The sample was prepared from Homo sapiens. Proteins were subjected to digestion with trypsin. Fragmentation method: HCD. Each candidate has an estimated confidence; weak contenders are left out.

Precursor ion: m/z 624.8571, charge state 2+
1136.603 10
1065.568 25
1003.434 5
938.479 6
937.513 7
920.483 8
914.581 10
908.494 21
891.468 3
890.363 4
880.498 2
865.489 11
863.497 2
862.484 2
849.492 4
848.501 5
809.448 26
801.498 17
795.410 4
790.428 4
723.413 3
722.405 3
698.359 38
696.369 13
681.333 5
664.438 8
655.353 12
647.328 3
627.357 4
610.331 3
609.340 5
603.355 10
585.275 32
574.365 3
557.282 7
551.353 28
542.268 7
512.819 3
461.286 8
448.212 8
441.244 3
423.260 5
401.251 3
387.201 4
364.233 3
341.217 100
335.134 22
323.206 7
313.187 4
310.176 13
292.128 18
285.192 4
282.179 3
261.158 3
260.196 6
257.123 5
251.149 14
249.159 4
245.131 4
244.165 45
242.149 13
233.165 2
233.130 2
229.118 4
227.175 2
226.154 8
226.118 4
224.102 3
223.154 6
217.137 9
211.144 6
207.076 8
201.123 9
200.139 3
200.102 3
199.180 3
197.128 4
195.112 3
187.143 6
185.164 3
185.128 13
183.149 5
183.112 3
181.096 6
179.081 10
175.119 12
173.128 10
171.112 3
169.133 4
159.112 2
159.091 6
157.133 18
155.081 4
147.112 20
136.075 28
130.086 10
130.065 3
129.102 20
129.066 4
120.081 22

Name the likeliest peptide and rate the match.
(carb)-YQIHIPLPPK
Estimated probability: 99%

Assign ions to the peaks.
147.112 (y1); 244.165 (y2); 341.217 (y3); 551.353 (y5); 664.438 (y6); 801.498 (y7); 401.251 (y7(2+)); 914.581 (y8); 207.076 (b1); 335.134 (b2); 585.275 (b4); 698.359 (b5); 795.410 (b6); 908.494 (b7); 129.102 (y1-H2O); 130.086 (y1-NH3); 226.154 (y2-H2O); 323.206 (y3-H2O); 681.333 (b5-NH3); 891.468 (b7-NH3); 179.081 (a1); 557.282 (a4); 880.498 (a7); 183.149 (internal IP-CO); 195.112 (internal PP); 211.144 (internal IP); 223.154 (internal IH-CO); 242.149 (internal QI); 251.149 (internal IH); 364.233 (internal IHI); 461.286 (internal IHIP); 136.075 (imm. Y)

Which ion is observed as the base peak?
Peak at m/z 341.217, assigned y3: the last 3 residues (PPK), charge 1+.